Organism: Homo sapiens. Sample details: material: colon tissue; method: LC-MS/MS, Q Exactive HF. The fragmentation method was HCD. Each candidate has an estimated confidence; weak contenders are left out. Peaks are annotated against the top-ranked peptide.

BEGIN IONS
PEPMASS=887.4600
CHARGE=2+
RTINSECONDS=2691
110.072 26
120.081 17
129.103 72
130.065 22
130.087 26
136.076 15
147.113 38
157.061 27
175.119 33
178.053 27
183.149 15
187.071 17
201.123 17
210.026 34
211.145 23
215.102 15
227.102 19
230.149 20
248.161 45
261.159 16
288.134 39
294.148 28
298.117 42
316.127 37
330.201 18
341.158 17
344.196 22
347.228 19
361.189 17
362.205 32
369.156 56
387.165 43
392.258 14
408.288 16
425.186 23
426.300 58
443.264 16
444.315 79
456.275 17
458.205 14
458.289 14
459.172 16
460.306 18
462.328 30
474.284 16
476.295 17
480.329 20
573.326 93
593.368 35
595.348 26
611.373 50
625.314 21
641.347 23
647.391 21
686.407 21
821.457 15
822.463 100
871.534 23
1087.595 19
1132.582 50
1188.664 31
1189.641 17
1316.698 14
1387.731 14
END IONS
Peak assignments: 147.113: y1 +K, 248.161: y2 +T, 347.228: y3 +V, 573.326: y5 +PE, 686.407: y6 +L, 871.534: y8 +GK, 1087.595: y10 +TD, 1188.664: y11 +T, 1316.698: y12 +Q, 1387.731: y13 +A, 316.127: b2 +EW, 387.165: b3 +A, 458.205: b4 +A, 129.103: y1-18, 130.087: y1-17, 230.149: y2-18, 330.201: y3-17, 298.117: b2-18, 369.156: b3-18, 288.134: a2
Sequences that fit:
* EWAAQTTDGKLPEVTK 0.90
Calculated mass: 1772.8945 Da; Explained intensity: 37%; Protein match: Serpin H1 (SERPINH1, P50454); Order not fixed by the main ion series: E1-W2, T7-D8, G9-K10, P12-E13